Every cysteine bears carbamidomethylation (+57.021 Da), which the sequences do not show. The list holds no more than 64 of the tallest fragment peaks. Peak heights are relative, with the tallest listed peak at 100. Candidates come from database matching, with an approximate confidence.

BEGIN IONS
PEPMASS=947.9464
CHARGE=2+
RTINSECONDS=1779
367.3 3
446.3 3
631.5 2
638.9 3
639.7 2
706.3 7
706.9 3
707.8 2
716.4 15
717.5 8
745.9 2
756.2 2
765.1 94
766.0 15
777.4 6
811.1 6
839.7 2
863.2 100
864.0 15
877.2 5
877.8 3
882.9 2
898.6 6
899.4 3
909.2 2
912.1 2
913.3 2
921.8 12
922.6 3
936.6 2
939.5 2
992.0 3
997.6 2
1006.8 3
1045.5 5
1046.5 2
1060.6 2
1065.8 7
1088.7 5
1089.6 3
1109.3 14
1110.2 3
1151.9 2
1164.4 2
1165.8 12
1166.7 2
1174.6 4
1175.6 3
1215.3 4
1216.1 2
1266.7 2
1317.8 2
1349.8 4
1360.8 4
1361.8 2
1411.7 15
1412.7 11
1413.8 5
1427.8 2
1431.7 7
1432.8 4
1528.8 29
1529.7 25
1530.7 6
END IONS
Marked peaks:
898.6 → y8+
1045.5 → y9+ +F
1174.6 → y10+ +E
1360.8 → y12+ +GE
716.4 → y13++ +A
1528.8 → y14+ +P
765.1 → y14++
863.2 → y16++ +PV
367.3 → b4+
997.6 → b10+
899.4 → y8+ iso1
1046.5 → y9+ iso1
1175.6 → y10+ iso1
1361.8 → y12+ iso1
1529.7 → y14+ iso1
Potential peptides: {"GIPVPAGEEFSSYDEAAR": "99%"}
Modifications: none
Molecular formula: C83H123N21O30
Matched intensity: 56%
Bonds covered: 7 of 17
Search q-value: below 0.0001
Observed mass: 1893.878 Da

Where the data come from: Organism(s): Eubacterium limosum. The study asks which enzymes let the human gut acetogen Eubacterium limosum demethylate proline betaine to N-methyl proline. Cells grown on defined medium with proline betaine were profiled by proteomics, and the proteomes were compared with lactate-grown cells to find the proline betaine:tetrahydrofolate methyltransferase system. Experimental condition: strain: ATCC 8486; material: cells; medium: defined medium with 50 mM proline betaine; treatment: growth substrate proline betaine. Cleaved with trypsin. Measured on Orbitrap Fusion. Fragment masses are of low resolution, good to about 0.5 m/z.